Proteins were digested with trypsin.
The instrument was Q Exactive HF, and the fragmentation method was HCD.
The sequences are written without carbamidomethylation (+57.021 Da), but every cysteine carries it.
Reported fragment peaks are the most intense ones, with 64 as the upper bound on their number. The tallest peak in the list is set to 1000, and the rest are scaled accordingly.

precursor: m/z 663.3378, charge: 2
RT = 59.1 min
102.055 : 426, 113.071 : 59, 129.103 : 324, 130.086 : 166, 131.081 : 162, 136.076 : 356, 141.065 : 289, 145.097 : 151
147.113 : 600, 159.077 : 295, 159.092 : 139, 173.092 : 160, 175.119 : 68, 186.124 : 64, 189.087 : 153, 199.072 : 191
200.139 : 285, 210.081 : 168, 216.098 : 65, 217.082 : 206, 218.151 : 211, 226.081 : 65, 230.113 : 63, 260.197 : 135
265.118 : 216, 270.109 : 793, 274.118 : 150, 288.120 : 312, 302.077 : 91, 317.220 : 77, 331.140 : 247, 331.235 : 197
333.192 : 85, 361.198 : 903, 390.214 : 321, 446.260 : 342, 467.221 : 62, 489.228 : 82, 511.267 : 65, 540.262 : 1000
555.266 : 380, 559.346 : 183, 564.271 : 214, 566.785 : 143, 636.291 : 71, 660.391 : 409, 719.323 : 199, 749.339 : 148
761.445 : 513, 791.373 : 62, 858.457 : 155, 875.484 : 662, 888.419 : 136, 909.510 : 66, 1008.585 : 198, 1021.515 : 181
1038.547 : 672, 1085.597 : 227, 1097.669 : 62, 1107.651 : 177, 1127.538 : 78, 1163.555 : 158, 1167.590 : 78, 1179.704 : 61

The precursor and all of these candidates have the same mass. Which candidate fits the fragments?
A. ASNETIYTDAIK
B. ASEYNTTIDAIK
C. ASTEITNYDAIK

B (ASEYNTTIDAIK).

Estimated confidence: high, 90%
Fragment assignments: 147.113 is y(1), 260.197 is y(2), 331.235 is y(3), 446.260 is y(4), 559.346 is y(5), 660.391 is y(6), 761.445 is y(7), 875.484 is y(8), 1038.547 is y(9), 1167.590 is y(10), 159.077 is b(2), 288.120 is b(3), 129.103 is y(1)-H2O, 130.086 is y(1)-NH3, 858.457 is y(8)-NH3, 1021.515 is y(9)-NH3, 511.267 is y(9)-NH3²⁺, 141.065 is b(2)-H2O, 270.109 is b(3)-H2O, 131.081 is a(2), 189.087 is internal SE-CO, 199.072 is internal SE-H2O, 216.098 is internal NT, 217.082 is internal SE, 102.055 is Imm-E, 136.076 is Imm-Y